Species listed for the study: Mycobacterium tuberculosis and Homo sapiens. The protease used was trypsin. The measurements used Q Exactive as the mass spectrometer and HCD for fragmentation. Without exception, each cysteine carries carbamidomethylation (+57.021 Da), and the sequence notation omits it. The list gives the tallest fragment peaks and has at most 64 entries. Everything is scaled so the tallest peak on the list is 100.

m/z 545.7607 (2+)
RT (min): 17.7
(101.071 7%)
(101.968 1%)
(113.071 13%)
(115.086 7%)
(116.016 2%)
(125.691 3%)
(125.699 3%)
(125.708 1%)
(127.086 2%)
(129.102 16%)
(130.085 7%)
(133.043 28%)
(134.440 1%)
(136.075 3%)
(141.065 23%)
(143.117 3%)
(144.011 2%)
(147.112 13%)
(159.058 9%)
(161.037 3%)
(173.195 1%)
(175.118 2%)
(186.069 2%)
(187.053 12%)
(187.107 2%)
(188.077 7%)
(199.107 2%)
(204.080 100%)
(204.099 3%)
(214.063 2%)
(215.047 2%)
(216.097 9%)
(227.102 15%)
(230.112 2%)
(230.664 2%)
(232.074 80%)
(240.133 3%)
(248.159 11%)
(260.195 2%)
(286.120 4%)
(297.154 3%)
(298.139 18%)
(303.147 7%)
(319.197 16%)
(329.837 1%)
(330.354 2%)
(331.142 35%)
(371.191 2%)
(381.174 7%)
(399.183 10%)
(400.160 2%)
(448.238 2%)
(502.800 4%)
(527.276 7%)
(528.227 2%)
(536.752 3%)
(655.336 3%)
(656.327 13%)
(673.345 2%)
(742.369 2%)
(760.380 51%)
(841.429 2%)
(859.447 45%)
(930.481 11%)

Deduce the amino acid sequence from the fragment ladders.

The precursor ion (m/z 545.7607, charge 2+) has a neutral mass of 1089.507 Da.

We read the y series from the C-terminus, starting from water plus a proton (19.018):
y1 147.112: +128.094 = K
y2 248.159: +101.047 = T
y3 319.197: +71.038 = A
y4 448.238: +129.041 = E
y6 673.345: +225.107 = possibly P + Q
y7 760.380: +87.035 = S
y8 859.447: +99.067 = V
y9 930.481: +71.034 = A
Between the last y ion and the whole peptide (MH+): 160.03 = C(+57.02)

From the N-terminus, the b series, with one proton (1.007) as its origin:
b2 232.074: +231.067 = possibly A + C(+57.02)
b3 331.142: +99.068 = V

Together the steps give CAVS<225.107>EATK, with each open stretch written as its mass.

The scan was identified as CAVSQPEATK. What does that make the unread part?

The gap of 225.107 is QP, calculated 225.111.
The peptide's calculated mass is 1089.512 Da.

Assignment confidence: high
Fragment annotation: [(101.071, "imm. Q"), (129.102, "y1-H2O"), (130.085, "y1-NH3"), (133.043, "a1"), (147.112, "y1"), (187.107, "VS internal"), (199.107, "PE-CO internal"), (204.080, "a2"), (214.063, "b2-H2O"), (216.097, "SQ internal"), (227.102, "PE internal"), (232.074, "b2"), (248.159, "y2"), (298.139, "PEA internal"), (303.147, "a3"), (319.197, "y3"), (331.142, "b3"), (399.183, "PEAT internal"), (400.160, "b4-H2O"), (448.238, "y4"), (527.276, "y5-H2O"), (536.752, "prec-H2O^2"), (655.336, "y6-H2O"), (656.327, "y6-NH3"), (673.345, "y6"), (742.369, "y7-H2O"), (760.380, "y7"), (841.429, "y8-H2O"), (859.447, "y8"), (930.481, "y9")]